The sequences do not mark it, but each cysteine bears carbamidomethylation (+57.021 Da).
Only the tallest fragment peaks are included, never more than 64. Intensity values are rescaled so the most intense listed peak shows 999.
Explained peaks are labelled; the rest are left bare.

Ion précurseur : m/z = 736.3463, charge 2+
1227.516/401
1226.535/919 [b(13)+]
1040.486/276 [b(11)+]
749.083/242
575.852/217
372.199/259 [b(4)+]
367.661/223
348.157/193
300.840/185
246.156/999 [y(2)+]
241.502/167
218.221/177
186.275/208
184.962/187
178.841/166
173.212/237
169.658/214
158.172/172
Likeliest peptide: AGSRPQSPSGDADAR
Estimated confidence: 0.60
Lower-ranked matches: none of these (0.40)

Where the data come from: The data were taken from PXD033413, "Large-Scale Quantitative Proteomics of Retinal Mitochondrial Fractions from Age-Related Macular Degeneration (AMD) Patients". Sample from Homo sapiens. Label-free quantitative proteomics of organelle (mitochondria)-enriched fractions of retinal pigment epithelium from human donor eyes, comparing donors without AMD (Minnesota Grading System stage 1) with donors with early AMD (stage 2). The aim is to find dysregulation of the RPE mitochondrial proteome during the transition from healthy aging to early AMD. The protease used was trypsin. The instrument was Orbitrap Fusion Lumos.